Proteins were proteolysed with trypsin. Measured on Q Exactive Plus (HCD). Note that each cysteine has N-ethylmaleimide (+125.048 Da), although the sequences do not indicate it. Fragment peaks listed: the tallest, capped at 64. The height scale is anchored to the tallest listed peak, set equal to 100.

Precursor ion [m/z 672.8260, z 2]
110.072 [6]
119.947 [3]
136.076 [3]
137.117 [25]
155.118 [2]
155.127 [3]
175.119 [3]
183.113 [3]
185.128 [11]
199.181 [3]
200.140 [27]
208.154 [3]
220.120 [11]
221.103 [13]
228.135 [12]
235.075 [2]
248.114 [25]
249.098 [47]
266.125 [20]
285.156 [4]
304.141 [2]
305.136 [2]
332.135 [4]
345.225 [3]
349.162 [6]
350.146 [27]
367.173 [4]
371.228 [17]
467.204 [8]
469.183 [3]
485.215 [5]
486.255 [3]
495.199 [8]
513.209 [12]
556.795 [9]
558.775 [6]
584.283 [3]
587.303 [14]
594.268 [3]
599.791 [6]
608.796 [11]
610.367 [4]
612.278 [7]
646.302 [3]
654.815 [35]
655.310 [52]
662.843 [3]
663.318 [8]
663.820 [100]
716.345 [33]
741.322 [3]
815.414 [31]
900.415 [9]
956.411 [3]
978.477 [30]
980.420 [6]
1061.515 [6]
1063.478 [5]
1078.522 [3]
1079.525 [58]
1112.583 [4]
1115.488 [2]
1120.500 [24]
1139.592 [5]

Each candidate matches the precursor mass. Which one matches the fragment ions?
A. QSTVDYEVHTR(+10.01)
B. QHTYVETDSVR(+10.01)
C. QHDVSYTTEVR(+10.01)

Pick B, QHTYVETDSVR(+10.01). Matching b and y ions: 2 for A, 11 for B and 4 for C.

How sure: 99%
Assigned peaks: 110.072 -> Imm-H, 136.076 -> Imm-Y, 185.128 -> y(1), 248.114 -> b(2)-H2O, 249.098 -> b(2)-NH3, 266.125 -> b(2), 349.162 -> b(3)-H2O, 350.146 -> b(3)-NH3, 367.173 -> b(3), 371.228 -> y(3), 486.255 -> y(4), 513.209 -> b(4)-NH3, 587.303 -> y(5), 599.791 -> y(10)-H2O 2+, 608.796 -> y(10) 2+, 612.278 -> b(5)-NH3, 663.820 -> prec-H2O 2+, 716.345 -> y(6), 741.322 -> b(6)-NH3, 815.414 -> y(7), 956.411 -> b(8)-H2O, 978.477 -> y(8), 1061.515 -> y(9)-H2O, 1079.525 -> y(9)